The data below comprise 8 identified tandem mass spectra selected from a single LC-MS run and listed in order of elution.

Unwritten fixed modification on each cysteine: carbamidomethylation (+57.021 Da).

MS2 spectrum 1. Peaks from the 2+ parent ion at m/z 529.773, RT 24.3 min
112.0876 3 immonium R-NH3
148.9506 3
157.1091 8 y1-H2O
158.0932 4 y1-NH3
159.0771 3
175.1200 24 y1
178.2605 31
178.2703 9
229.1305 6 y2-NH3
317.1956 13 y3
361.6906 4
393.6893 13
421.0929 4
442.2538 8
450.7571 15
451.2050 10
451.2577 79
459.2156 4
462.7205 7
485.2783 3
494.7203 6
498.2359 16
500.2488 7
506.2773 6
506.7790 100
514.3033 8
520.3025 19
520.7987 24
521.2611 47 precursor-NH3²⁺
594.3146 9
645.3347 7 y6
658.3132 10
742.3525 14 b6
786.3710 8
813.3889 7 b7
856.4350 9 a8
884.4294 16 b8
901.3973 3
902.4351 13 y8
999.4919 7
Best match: RQEAQEAAR [confident]
Monoisotopic mass: 1057.5265 Da | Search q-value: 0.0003 | Protein's organism: Rhizobium etli
Probable co-eluting peptide: ASDGAAQHM[+15.9949]R, charge 2, m/z 530.24; its peaks: b2 at 159.0771, y3 at 459.2156, y5 at 658.3132, y7 at 786.3710, y8 at 901.3973

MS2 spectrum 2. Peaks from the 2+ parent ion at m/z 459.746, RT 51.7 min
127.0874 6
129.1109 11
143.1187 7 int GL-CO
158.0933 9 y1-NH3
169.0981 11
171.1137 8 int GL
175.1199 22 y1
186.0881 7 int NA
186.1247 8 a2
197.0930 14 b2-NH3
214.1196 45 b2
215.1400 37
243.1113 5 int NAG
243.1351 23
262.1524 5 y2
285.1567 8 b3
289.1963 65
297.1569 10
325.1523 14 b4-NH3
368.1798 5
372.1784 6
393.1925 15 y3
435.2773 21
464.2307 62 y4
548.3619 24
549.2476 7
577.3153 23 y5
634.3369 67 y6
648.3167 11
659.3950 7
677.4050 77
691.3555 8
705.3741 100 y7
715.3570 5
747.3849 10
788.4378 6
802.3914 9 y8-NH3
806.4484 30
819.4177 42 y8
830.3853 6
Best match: VNAGLAMSR [confident]
Monoisotopic mass: 917.4753 Da | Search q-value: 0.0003 | Protein's organism: Rhizobium etli

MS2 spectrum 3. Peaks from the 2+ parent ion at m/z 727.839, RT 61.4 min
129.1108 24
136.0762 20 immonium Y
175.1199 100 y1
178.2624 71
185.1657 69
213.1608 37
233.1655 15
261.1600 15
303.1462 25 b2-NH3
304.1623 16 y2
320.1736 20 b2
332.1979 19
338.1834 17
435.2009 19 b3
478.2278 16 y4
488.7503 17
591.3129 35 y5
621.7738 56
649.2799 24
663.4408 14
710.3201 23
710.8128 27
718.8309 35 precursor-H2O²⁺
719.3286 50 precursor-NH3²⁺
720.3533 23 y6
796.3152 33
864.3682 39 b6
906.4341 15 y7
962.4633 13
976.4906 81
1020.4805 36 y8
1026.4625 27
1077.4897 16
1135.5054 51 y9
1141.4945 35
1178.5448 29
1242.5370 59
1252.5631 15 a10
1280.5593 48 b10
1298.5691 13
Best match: YRDNWELSSER [confident]
Monoisotopic mass: 1453.6586 Da | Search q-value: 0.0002 | Protein's organism: Rhizobium etli

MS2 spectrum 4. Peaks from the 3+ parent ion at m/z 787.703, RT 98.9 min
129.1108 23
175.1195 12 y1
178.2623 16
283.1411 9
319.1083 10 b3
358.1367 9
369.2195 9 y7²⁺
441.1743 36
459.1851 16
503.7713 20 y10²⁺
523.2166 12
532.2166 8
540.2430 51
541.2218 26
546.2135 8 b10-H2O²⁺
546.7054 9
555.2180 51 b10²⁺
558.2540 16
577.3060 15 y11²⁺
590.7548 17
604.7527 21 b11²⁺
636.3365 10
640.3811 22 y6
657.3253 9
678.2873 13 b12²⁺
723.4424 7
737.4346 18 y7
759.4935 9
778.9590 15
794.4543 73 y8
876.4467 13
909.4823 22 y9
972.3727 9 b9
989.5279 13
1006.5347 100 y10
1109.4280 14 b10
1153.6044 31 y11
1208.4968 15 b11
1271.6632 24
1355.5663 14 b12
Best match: CGTCDAHLGHVFPDGPPPTGLR [probable]
Monoisotopic mass: 2360.0790 Da | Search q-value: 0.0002 | Protein's organism: Rhizobium etli

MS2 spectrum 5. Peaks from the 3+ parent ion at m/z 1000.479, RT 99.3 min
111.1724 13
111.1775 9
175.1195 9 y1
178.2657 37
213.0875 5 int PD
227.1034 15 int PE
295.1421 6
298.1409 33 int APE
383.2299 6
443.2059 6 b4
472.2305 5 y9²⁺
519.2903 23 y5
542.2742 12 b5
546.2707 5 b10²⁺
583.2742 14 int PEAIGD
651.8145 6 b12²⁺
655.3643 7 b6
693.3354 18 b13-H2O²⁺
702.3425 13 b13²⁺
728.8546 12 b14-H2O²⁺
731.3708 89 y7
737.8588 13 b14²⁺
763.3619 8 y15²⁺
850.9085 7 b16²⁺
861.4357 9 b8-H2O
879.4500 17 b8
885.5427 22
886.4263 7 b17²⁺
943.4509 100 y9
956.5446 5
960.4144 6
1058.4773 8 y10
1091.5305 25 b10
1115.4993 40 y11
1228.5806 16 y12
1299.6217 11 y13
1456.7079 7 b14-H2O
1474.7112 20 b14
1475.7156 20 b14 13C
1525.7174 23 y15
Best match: FASHVLSHPDPNTAPEAIGDPDPDSAVSR [confident]
Monoisotopic mass: 2998.4057 Da | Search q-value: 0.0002 | Protein's organism: Rhizobium etli

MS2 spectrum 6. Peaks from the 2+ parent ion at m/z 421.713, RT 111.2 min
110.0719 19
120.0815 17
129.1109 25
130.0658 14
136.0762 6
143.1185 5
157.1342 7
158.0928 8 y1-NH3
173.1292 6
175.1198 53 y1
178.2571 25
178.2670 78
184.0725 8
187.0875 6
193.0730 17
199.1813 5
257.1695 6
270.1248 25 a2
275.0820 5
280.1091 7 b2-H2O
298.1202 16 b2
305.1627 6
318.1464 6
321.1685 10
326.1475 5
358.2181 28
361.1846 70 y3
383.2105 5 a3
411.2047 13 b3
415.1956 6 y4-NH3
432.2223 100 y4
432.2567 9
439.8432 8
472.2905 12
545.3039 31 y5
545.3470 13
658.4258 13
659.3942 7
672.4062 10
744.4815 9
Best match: [-17.0265]-QWLAGER [confident]
Monoisotopic mass: 841.4083 Da | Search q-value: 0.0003 | Protein's organism: Rhizobium etli

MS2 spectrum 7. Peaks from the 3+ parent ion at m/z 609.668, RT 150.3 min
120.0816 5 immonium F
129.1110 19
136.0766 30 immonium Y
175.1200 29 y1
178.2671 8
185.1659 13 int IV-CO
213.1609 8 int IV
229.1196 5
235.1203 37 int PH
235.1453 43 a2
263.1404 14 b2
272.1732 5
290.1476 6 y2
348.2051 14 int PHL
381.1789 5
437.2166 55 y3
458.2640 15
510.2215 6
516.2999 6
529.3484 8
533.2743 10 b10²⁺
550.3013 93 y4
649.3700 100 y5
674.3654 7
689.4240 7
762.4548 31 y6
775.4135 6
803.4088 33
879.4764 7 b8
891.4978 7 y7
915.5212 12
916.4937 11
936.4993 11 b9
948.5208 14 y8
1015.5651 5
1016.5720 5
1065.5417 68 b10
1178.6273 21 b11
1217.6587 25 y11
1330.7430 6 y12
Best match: YVPHLPTAGEIVLFDR [confident]
Monoisotopic mass: 1825.9727 Da | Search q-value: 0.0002 | Protein's organism: Rhizobium etli

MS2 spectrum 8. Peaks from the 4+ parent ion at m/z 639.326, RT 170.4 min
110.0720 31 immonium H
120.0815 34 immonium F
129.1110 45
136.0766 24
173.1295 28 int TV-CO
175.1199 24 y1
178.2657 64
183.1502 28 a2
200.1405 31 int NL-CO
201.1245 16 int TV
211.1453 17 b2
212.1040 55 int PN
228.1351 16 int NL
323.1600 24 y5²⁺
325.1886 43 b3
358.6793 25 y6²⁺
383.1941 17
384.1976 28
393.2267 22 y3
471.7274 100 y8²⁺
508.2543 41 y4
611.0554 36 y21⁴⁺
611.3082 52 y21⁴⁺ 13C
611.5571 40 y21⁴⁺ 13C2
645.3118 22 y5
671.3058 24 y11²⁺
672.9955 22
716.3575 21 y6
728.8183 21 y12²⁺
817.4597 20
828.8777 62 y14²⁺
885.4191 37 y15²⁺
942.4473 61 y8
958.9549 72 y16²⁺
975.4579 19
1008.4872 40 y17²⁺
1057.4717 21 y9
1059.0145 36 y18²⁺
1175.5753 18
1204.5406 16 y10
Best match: LPNLTVFISLDHFDPEAHDAFR [confident]
Monoisotopic mass: 2553.2652 Da | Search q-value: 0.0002 | Protein's organism: Rhizobium etli

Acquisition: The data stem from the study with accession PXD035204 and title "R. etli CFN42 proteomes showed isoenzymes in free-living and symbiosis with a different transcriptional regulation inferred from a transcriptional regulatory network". Sample species: Rhizobium etli CFN 42. The sample: strain: CFN42; material: bacteroids from root nodules; setting: symbiosis with Phaseolus vulgaris; time: 18 days post-inoculation. Proteolysis was carried out with trypsin. Instrument used: LTQ. Fragmentation used: HCD.